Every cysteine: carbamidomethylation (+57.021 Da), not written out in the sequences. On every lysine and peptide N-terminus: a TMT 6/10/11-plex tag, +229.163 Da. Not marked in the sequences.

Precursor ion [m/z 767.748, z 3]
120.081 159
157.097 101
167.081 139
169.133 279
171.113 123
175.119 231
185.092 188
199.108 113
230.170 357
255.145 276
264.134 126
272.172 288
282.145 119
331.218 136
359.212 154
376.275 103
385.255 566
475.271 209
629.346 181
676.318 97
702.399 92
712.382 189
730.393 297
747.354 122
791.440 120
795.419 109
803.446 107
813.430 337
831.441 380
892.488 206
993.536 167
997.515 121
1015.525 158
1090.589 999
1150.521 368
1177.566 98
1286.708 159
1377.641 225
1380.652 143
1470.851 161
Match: TSGPGTTPSPVPTTSTIFAPR
Match probability: 99%
Elemental formula: C99[13C]4H166N25[15N]O33
Matched intensity: 71%
Protein match: Mucin-5AC (MUC5AC, P98088)
Taxon: Homo sapiens
Measured neutral mass: 2300.222 Da
Order taken from the database: S2-G3, P4-G5, P8-S9, P10-V11, S15-A19
Explained peaks:
175.119: y1 +R
272.172: y2 +P
791.440: y7
892.488: y8 +T
993.536: y9 +T
1090.589: y10 +P
1286.708: y12 +PV
331.218: b1 +T
475.271: b3 +SG
629.346: b5 +PG
730.393: b6 +T
831.441: b7 +T
1015.525: b9 +PS
255.145: y2-NH3
712.382: b6-H2O
813.430: b7-H2O
997.515: b9-H2O
702.399: a6
803.446: a7
157.097: int PS-CO
167.081: int PS-H2O
171.113: int TP-CO
185.092: int PS
199.108: int TP
264.134: int PSP-H2O
282.145: int PSP
120.081: imm F
230.170: tag ion

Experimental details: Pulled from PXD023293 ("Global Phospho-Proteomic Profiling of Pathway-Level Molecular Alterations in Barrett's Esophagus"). Organism of origin: Homo sapiens. Proteolysis was carried out with trypsin. Run on Q Exactive HF-X. Peaks come from MaxQuant's processed lists, in which most multiply charged fragments are given as 1+.